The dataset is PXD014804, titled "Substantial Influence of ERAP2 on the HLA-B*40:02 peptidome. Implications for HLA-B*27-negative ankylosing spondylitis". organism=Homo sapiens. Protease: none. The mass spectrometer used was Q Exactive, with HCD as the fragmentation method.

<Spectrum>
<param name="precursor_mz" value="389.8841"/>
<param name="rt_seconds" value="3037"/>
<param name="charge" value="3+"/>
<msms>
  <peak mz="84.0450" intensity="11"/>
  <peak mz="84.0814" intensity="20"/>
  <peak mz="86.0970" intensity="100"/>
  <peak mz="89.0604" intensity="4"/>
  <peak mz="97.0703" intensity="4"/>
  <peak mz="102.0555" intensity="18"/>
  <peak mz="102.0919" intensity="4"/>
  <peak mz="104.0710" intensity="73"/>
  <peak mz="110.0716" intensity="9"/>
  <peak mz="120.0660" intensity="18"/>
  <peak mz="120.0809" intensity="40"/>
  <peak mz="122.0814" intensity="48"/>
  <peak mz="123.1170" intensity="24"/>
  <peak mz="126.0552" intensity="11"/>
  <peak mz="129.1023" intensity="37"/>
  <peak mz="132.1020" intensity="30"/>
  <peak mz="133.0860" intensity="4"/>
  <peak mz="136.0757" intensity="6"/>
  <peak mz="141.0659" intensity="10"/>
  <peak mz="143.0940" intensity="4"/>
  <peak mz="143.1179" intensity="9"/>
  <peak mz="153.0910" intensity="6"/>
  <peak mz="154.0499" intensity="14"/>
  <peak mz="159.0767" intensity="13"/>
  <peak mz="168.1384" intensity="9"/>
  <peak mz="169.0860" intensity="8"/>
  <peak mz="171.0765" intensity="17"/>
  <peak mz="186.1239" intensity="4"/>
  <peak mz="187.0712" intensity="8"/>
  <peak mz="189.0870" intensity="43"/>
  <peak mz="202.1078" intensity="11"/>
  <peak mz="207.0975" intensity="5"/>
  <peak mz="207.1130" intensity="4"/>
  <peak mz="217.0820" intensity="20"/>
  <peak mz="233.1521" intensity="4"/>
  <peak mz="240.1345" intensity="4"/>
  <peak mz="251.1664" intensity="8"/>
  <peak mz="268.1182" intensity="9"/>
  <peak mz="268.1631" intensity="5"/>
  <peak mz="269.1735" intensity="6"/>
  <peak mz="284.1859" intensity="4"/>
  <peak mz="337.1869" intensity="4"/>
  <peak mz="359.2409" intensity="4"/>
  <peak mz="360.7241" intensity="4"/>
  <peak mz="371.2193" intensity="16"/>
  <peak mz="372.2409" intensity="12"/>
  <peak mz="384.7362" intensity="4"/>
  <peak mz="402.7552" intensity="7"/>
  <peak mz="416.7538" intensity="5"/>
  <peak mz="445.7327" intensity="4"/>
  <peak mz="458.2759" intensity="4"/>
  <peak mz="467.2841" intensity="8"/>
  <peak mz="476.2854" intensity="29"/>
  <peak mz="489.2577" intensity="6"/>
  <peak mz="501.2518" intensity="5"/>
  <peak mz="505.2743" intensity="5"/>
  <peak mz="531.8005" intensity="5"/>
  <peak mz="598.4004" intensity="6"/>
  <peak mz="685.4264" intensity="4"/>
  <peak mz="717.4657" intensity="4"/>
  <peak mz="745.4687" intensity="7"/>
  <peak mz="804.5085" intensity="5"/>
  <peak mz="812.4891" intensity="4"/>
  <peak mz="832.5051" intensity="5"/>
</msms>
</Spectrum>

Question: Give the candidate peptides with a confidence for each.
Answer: SEFSKRLLST
Confidence: 0.99

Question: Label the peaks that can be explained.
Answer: Imm-E-H2O (84.0450), Imm-K-NH3 (84.0814), Imm-L/I (86.0970), y1-H2O (102.0555), y1 (120.0660), Imm-F (120.0809), a2 (189.0870), y2 (207.0975), b2 (217.0820), y6(2+) (359.2409), y7(2+) (402.7552), y8-H2O(2+) (467.2841), y8(2+) (476.2854), y9-H2O(2+) (531.8005), y6 (717.4657), y7 (804.5085)

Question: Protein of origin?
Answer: Exocyst complex component 7 (EXOC7, Q9UPT5), residues 538 to 547.

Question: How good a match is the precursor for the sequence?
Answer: The calculated m/z equals 389.8838; accordingly, the error equals +0.8 ppm.